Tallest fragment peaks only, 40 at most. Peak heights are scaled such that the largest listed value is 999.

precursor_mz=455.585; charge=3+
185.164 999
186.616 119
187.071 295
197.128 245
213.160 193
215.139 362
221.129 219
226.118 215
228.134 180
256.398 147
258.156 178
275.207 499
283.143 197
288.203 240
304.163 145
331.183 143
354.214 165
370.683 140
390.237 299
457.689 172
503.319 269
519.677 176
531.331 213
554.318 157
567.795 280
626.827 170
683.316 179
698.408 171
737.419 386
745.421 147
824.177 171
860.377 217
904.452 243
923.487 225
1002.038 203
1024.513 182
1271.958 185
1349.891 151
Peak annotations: 275.207 -> y2 +KK; 390.237 -> y3 +D; 503.319 -> y4 +L; 737.419 -> y6 +SF; 923.487 -> y8 +GE; 213.160 -> b2 +LV; 186.616 -> y3-H2O^2; 567.795 -> y10-H2O^2; 185.164 -> a2
Top candidate: LVQTGESFLDKK
Match probability: 99%
PTMs: none
Elemental formula: C61H101N15O20
Intensity explained: 37%
Cleavages seen: 6 of 11
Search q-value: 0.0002
Taxon: Chlorobaculum tepidum
Observed mass: 1363.733 Da
Stretches of unproven order: L1-V2, Q3-T4, G5-E6, S7-F8

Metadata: The sample analysed here came from Chlorobaculum tepidum TLS. Sample conditions: material: whole cell lysate; time: 40 hours post incubation. The proteins were cleaved with trypsin. The peptide ions were fragmented by HCD.